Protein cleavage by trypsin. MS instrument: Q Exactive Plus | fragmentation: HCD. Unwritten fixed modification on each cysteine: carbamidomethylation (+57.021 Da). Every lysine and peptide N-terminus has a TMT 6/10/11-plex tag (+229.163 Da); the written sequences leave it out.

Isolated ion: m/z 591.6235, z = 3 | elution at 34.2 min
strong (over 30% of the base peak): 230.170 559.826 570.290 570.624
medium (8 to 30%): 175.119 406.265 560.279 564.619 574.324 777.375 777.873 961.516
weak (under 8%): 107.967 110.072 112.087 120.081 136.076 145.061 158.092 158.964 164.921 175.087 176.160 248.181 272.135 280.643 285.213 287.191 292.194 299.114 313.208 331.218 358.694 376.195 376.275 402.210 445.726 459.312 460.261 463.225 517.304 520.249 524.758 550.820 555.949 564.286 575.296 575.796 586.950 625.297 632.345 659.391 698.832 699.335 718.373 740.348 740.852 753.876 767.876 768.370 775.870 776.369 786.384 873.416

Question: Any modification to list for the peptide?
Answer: Yes, the peptide bears oxidation on M1.

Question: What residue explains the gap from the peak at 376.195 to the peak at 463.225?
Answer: Difference 87.030, in line with serine (S) (residue mass 87.032).

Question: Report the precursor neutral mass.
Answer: M = (m/z − 1.00728) × 3 = 1771.849 Da.

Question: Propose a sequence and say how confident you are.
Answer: M[+15.9949]FGGSGTSSRPSSNR 0.99

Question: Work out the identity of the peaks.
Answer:
  175.119 y1
  376.195 y3
  463.225 y4
  560.279 y5
  280.643 y5²⁺
  358.694 y6²⁺
  402.210 y7²⁺
  445.726 y8²⁺
  524.758 y10²⁺
  625.297 y13²⁺
  698.832 y14²⁺
  699.335 b12²⁺
  158.092 y1-NH3
  272.135 y2-NH3
  786.384 y7-NH3
  873.416 y8-NH3
  718.373 b6-CH4SO
  570.290 precursor-CH4SO³⁺
  112.087 immonium R-NH3
  120.081 immonium F
  230.170 cleaved tag
  570.624 precursor-CH4SO³⁺ 13C

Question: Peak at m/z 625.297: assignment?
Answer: Ion y13²⁺ is the peak at m/z 625.297: the last 13 residues (GGSGTSSRPSSNR), charge 2+.

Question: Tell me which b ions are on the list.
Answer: b12.